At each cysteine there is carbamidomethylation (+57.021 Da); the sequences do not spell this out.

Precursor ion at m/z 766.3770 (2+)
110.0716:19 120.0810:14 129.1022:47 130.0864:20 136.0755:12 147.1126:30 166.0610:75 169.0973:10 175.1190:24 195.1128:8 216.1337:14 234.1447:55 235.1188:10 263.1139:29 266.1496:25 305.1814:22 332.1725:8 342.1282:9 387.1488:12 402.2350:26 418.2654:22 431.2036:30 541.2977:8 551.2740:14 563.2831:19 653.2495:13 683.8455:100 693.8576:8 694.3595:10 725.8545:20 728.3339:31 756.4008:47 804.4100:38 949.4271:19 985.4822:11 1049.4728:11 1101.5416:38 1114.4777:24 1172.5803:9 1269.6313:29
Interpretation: (fo)-HPPAPAEPSSDLASK
Est. probability: 0.85
Modifications: formylation on the N-terminus
Chemical formula: C66H102N18O24
Mass error: +5.2 ppm
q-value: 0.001
Precursor neutral mass: 1530.739 Da
Stretches of unproven order: P5-E7, P8-D11
Peak annotations:
110.0716 19 Imm-H
120.0810 14 ?
129.1022 47 y1-H2O+
130.0864 20 y1-NH3+
136.0755 12 ?
147.1126 30 y1+
166.0610 75 b1+
169.0973 10 internal PA
175.1190 24 ?
195.1128 8 internal PP
216.1337 14 y2-H2O+
234.1447 55 y2+
235.1188 10 a2+
263.1139 29 b2+
266.1496 25 internal PPA
305.1814 22 y3+
332.1725 8 a3+
342.1282 9 ?
387.1488 12 internal PSSD
402.2350 26 ?
418.2654 22 y4+
431.2036 30 b4+
541.2977 8 ?
551.2740 14 y11++
563.2831 19 internal PPAPAE
653.2495 13 ?
683.8455 100 y14++
693.8576 8 ?
694.3595 10 ?
725.8545 20 ?
728.3339 31 b7+
756.4008 47 ?
804.4100 38 y8+
949.4271 19 ?
985.4822 11 ?
1049.4728 11 ?
1101.5416 38 y11+
1114.4777 24 b11+
1172.5803 9 y12+
1269.6313 29 y13+

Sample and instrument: The sample was obtained from Homo sapiens. Experimental condition: strain: VCaP; material: prostate cancer cell line. Digestion: trypsin. Run on Q Exactive Plus, fragmented with HCD.